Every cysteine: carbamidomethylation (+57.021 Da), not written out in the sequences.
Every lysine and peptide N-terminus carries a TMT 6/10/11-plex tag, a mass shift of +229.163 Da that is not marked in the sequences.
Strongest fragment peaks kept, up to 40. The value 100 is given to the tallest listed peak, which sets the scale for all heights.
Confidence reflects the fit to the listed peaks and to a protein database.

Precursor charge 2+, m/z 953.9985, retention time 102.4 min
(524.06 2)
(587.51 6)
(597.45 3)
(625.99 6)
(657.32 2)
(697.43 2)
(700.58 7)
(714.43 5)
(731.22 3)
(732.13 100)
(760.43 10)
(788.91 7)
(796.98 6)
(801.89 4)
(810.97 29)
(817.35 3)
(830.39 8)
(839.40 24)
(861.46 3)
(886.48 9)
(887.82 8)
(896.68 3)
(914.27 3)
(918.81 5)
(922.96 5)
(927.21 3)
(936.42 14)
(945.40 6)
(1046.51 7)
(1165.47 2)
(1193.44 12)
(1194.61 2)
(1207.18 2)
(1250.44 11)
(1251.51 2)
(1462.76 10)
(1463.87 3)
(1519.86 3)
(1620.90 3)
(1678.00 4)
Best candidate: KIWCFGPDGTGPN (prob. 0.99)
Mods: only the fixed ones
Elemental formula: C81[13C]8H133N19[15N]2O23S
Calculated mass: 1905.9813 Da
Precursor error: +0.6 ppm
From protein: Elongation factor 2 (EEF2, P13639)
Protein positions: 648-660
Organism: Homo sapiens
Residues whose order the peaks leave open: P7-D8, P12-N13
Peak annotations:
587.51 → b1
657.32 → y7
697.43 → y8-NH3
700.58 → b2
714.43 → y8
732.13 → b8++
760.43 → b9++
810.97 → b10++
839.40 → b11++
861.46 → y9
886.48 → b3
1046.51 → b4
1193.44 → b5
1194.61 → b5 iso1
1250.44 → b6
1251.51 → b6 iso1
1462.76 → b8
1463.87 → b8 iso1
1519.86 → b9
1620.90 → b10
1678.00 → b11

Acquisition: Species sampled: Homo sapiens. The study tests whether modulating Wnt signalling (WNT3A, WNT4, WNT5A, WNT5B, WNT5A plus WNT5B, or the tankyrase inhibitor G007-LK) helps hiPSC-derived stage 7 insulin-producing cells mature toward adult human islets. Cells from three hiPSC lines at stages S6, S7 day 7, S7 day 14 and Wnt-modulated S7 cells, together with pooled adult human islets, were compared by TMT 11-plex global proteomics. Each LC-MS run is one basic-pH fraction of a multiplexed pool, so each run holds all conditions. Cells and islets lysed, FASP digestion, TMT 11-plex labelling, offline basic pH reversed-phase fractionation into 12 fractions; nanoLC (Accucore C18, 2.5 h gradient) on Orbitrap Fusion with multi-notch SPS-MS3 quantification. Experimental condition: run type: fraction series; material: hiPSC-derived pancreatic endocrine cells and adult pancreatic islets (mixed in TMT pool); extract: basic pH reversed-phase peptide fraction. The digestion used trypsin. Instrument = Orbitrap Fusion; fragmentation = CID. Expect fragment mass errors of up to 0.5 m/z.